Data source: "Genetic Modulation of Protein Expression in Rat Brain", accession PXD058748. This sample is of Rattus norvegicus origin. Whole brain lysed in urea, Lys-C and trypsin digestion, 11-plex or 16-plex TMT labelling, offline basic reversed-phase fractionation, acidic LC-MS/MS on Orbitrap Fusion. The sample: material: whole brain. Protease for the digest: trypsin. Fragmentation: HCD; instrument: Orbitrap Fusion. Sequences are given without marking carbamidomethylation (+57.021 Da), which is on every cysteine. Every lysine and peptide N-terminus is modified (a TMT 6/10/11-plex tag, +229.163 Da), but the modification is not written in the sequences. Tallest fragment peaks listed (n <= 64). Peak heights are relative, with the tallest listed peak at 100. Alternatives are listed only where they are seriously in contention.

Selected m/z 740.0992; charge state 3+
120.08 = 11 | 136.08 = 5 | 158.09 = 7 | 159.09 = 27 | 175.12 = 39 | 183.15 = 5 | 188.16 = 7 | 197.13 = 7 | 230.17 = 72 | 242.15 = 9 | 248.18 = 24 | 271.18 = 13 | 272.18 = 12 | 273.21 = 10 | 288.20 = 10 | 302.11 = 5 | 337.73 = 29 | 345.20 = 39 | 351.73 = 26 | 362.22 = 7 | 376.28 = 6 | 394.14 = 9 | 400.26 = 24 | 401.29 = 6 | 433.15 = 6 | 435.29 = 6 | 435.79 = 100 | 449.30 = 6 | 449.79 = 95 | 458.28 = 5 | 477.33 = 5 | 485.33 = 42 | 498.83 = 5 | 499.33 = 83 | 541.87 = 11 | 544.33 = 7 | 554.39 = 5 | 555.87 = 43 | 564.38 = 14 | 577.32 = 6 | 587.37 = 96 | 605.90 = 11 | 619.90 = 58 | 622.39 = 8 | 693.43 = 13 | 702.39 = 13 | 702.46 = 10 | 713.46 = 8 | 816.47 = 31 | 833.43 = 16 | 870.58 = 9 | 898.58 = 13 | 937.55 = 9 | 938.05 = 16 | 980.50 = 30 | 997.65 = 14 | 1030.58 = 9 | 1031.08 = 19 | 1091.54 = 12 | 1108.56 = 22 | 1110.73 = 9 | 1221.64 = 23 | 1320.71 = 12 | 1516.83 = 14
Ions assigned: [(175.12, "y1"), (288.20, "y2"), (401.29, "y3"), (587.37, "y4"), (702.39, "y5"), (833.43, "y6"), (980.50, "y7"), (1108.56, "y8"), (1221.64, "y9"), (1320.71, "y10"), (1516.83, "y12"), (937.55, "y13^2+"), (345.20, "b1"), (702.46, "b2"), (351.73, "b2^2+"), (400.26, "b3^2+"), (898.58, "b4"), (449.79, "b4^2+"), (997.65, "b5"), (499.33, "b5^2+"), (1110.73, "b6"), (555.87, "b6^2+"), (619.90, "b7^2+"), (693.43, "b8^2+"), (816.47, "b10^2+"), (158.09, "y1-NH3"), (271.18, "y2-NH3"), (1091.54, "y8-NH3"), (870.58, "a4"), (197.13, "int. PV"), (242.15, "int. LQ"), (302.11, "int. DW"), (394.14, "int. FMD"), (433.15, "int. MDW"), (554.39, "int. KPV"), (120.08, "imm F"), (159.09, "imm W"), (230.17, "cleaved tag"), (938.05, "y13^2+ M+1")]
Possible identities:
  DKPVVLQFMDWILR [99%]
Formula: C99[13C]8H170N22[15N]2O24S; Calculated monoisotopic mass: 2217.2750 Da; Mass error: +0.4 ppm; Explained intensity: 72%; Backbone bonds with an ion: 13 of 13; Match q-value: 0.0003; From protein: Urea transporter 1 (Slc14a1, P97689); Residues: 46-59; Species: Rattus norvegicus; Order taken from the database: none